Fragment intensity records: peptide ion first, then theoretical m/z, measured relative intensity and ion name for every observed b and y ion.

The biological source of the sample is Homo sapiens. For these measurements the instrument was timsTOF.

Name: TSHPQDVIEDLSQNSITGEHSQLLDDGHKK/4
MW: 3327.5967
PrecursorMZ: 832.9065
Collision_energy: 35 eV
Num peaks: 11
326.146 44 b3
406.717 16 y7 2+
661.815 95 b12 2+
732.365 58 y13 2+
878.437 43 b8
882.947 68 y16 2+
939.969 100 y17 2+
1003.998 50 y18 2+
1047.514 60 y19 2+
1122.506 66 b10
1226.091 38 y22 2+

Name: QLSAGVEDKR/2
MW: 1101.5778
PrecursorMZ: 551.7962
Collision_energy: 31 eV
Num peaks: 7
329.182 99 b3
400.219 64 b4
556.309 35 b6
703.373 89 y6
774.410 100 y7
861.442 66 y8
974.527 82 y9

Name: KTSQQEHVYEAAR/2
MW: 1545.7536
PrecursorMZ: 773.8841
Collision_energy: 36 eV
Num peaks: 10
317.182 90 b3
609.299 93 y5
839.401 90 b7
845.426 80 y7
938.469 44 b8
974.469 100 y8
1230.586 43 y10
1301.612 53 b11
1372.649 65 b12
1418.666 64 y12

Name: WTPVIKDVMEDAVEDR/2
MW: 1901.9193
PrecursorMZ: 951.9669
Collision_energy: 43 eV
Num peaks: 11
589.294 58 y5
597.340 27 b5
704.321 100 y6
725.434 58 b6
833.364 36 y7
840.461 42 b7
1063.472 66 y9
1070.570 62 b9
1178.499 72 y10
1306.594 52 y11
1419.678 29 y12

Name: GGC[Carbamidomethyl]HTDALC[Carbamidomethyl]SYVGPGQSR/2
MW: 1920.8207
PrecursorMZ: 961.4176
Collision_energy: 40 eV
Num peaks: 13
262.151 76 y2
412.140 85 b4
544.284 52 y5
601.305 100 y6
628.214 75 b6
812.336 39 b8
863.437 60 y8
950.469 60 y9
1110.500 51 y10
1294.621 28 y12
1321.530 33 b12
1378.551 21 b13
1510.695 69 y14

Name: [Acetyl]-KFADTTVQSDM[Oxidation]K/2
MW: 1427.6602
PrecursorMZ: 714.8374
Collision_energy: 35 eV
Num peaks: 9
294.148 38 y2
409.175 74 y3
496.207 82 y4
706.341 100 b6
723.334 58 y6
805.409 89 b7
933.468 61 b8
1135.527 21 b10
1282.562 25 b11

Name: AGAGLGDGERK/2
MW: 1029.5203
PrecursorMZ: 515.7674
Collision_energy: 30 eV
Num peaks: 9
257.124 32 b4
370.208 35 b5
489.278 43 y4
604.305 29 y5
661.326 100 y6
774.410 28 y7
831.432 24 y8
902.469 30 y9
959.490 31 y10

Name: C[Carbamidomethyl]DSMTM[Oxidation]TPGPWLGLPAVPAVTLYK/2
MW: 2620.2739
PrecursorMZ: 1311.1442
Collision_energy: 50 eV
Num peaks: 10
423.260 100 y3
524.308 48 y4
595.185 39 b5
623.376 32 y5
791.466 68 y7
1058.625 52 y10
1171.708 57 y11
1228.730 18 y12
1280.474 20 b11
1527.893 33 y14